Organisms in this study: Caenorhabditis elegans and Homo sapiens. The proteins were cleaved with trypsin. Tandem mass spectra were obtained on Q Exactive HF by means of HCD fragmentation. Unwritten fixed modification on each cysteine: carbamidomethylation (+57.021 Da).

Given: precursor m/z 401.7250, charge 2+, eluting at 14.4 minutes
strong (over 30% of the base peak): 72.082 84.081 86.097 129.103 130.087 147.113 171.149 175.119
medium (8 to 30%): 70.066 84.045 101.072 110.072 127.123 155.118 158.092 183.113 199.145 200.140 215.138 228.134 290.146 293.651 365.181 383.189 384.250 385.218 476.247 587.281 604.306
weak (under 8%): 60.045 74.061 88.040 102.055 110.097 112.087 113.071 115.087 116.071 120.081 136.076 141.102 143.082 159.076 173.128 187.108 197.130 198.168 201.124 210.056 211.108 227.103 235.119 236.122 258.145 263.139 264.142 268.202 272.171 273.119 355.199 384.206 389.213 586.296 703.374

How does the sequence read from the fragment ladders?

Precursor (2+) at m/z 401.7250: neutral mass 801.435 Da.

Start at 19.018 (water plus a proton) and follow the y series from the C-terminus:
y1 175.119: +156.101 = R
y2 290.146: +115.027 = tentatively D
y3 389.213: +99.067 = V
y4 476.247: +87.034 = S
y5 604.306: +128.059 = Q
y6 703.374: +99.068 = V
From the end of the y ladder to the whole peptide (MH+): 99.07 = V

That gives VVQSV<115.027>R; these steps do not settle the rest.

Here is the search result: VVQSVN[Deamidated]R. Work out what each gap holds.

The gap of 115.027 is N[Deamidated], calculated 115.027.
The peptide's calculated mass is 801.434 Da.

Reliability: near certain
Peak annotations:
175.12,y1
290.15,y2
389.21,y3
476.25,y4
604.31,y5
703.37,y6
199.15,b2
158.09,y1-NH3
273.12,y2-NH3
586.30,y5-H2O
587.28,y5-NH3
293.65,y5-H2O²⁺
171.15,a2
187.11,SV internal
200.14,VQ-CO internal
228.13,VQ internal
60.05,Imm-S
72.08,Imm-V
84.05,Imm-Q-NH3
101.07,Imm-Q
112.09,Imm-R-NH3